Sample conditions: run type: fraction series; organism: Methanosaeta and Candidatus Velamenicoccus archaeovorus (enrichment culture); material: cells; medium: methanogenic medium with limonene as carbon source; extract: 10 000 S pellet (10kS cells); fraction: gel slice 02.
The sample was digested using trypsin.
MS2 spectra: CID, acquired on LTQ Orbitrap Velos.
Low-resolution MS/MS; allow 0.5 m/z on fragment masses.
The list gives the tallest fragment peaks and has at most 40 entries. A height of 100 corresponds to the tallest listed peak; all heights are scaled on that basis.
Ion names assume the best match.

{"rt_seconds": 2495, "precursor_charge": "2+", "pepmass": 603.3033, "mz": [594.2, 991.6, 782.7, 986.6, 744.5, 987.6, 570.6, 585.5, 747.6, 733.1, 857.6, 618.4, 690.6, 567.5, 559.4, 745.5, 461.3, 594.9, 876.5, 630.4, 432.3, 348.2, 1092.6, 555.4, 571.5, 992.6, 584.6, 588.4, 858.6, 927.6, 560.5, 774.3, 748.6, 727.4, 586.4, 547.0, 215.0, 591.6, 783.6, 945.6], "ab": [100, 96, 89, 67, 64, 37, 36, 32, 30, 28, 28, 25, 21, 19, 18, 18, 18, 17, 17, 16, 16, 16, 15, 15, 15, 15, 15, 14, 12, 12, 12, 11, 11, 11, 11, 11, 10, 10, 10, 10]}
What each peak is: 432.3 y4+, 547.0 y9++, 588.4 b5+, 594.2 precursor-H2O++, 618.4 y5+, 747.6 y6+, 748.6 y6+ isotope, 774.3 b6+, 876.5 y7+, 991.6 y8+, 992.6 y8+ isotope, 1092.6 y9+
Proposed sequence: LTDEEWATIK
Match probability: 99%
Modifications: none
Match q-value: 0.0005
Residues whose order the peaks leave open: A7-K10